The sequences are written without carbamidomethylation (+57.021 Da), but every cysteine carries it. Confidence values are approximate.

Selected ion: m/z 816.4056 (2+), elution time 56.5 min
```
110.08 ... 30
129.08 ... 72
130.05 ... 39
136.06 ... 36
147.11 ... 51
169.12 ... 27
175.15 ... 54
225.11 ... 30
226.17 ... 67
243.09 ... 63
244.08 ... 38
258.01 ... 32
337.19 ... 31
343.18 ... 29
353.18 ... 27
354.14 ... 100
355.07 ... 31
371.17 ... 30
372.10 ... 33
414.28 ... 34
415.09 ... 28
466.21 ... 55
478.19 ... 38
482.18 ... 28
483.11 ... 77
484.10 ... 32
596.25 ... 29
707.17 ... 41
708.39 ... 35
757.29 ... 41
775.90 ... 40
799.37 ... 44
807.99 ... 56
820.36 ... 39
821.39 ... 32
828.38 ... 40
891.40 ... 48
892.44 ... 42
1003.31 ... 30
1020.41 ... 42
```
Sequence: QNQELQALNDAM[Oxidation]LK (very strong, 99%)
PTMs: oxidation on M12 | Calculated monoisotopic mass: 1630.7985 Da | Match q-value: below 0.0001 | Source protein: Uncharacterized protein (SPN3US_0202, G5DEU5) | Position in protein: 185-198 | Species: Salmonella phage | Residues the ladder does not order: Q1-N2, E4-Q6, N9-D10, A11-L13
What each peak is:
| m/z | ion |
|---|---|
| 483.11 | b4-NH3 |
| 129.08 | y1-H2O |
| 243.09 | b2 |
| 147.11 | y1 |
| 891.40 | y8 |
| 707.17 | y6 |
| 820.36 | y7 |
| 478.19 | y4 |
| 484.10 | b4-NH3 13C |
| 225.11 | b2-H2O |
| 371.17 | b3 |
| 596.25 | b5-NH3 |
| 343.18 | a3 |
| 482.18 | b4-H2O |
| 353.18 | b3-H2O |

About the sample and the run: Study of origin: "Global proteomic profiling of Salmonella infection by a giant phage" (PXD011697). Organism(s): Salmonella phage SPN3US. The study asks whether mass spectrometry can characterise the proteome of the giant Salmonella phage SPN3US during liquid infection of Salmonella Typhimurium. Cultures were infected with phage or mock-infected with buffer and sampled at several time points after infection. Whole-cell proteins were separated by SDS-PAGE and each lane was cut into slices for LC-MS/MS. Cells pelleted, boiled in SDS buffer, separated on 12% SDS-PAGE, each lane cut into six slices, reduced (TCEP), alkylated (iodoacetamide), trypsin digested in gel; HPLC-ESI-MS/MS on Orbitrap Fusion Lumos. Sample conditions: material: cells; medium: M9CA medium with glucose. The enzyme used for digestion was trypsin. Instrument | Orbitrap Fusion Lumos. Fragment tolerance: 0.5 m/z.